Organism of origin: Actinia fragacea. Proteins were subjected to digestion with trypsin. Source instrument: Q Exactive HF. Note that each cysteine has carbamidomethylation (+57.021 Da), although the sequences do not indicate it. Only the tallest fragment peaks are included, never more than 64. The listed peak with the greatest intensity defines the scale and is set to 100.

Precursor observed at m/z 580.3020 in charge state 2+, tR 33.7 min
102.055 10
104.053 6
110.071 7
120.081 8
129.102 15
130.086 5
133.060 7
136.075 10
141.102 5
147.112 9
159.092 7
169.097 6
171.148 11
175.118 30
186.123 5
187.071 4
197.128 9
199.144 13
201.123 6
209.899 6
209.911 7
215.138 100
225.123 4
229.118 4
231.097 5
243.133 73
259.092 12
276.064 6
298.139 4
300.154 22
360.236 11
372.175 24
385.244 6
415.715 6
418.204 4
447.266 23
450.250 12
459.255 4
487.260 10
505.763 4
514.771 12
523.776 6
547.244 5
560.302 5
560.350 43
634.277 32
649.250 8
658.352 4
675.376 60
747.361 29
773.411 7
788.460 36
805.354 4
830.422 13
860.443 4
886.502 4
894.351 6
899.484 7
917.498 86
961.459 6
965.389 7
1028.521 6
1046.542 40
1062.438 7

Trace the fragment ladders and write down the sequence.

Precursor m/z = 580.3020, charge = 2+, neutral mass = 1158.589 Da.

y-ion ladder, read starting at the C-terminus, from H2O plus a proton (19.018):
y1 175.118: +156.100 = R
y3 418.204: +243.086 = tentatively D + Q, or E + N, or G + W, order unknown
y4 547.244: +129.040 = E
y5 634.277: +87.033 = S
y6 747.361: +113.084 = L/I
y7 860.443: +113.082 = L/I
The whole peptide (MH+) lies 299.15 above the last y ion, matching tentatively L/I + W, order unknown

In the b series, reading runs from the N-terminus and begins at a proton (1.007):
b2 243.133: +242.126 = tentatively E + L/I, or K + N, order unknown
b3 300.154: +57.021 = G

Reading, N- to C-terminus: {242.126}GLLSE{243.086}R (unresolved stretches are given as masses). L is written for L/I.

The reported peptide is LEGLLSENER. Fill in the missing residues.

242.126 = LE (calculated 242.127)
243.086 = NE (calculated 243.086)
The whole peptide comes to 1158.588 Da, against 1158.589 measured.

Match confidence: secure, 99%
Peak identities:
- imm(E), 102.055
- y1, 175.118
- a2, 215.138
- b2-H2O, 225.123
- b2, 243.133
- b3, 300.154
- y3, 418.204
- y4, 547.244
- y5, 634.277
- y6, 747.361
- y7, 860.443